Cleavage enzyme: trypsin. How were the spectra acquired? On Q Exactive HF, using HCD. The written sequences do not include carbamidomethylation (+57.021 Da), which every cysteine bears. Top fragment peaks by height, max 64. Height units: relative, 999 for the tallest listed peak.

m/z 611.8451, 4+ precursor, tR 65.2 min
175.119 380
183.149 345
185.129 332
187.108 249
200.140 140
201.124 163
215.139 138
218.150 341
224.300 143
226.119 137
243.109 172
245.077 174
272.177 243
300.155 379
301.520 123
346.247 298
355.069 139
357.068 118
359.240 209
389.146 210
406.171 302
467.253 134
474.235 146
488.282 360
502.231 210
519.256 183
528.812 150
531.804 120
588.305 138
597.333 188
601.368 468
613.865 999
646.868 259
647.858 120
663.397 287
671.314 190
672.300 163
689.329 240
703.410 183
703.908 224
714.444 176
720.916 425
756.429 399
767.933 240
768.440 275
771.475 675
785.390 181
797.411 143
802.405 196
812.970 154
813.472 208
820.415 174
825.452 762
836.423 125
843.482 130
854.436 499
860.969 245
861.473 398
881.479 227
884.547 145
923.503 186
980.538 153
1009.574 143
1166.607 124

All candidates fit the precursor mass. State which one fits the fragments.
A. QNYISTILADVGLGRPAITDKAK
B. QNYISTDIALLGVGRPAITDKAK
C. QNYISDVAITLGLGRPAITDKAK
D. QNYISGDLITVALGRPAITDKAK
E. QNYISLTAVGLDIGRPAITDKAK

The answer is A. How many b and y ions does each candidate match? 13 for A, 8 for B, 9 for C, 8 for D and 9 for E.

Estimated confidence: 99%
Assignments:
200.140  y2-H2O
201.124  y2-NH3
218.150  y2
243.109  b2
300.155  internal-LAD
346.247  y3
389.146  b3-NH3
406.171  b3
502.231  b4-NH3
519.256  b4
528.812  y10++
613.865  y12++
663.397  y13++
689.329  b6-H2O
720.916  y14++
756.429  y15++
802.405  b7-H2O
812.970  y16++
813.472  y16++ M+1
820.415  b7
843.482  y8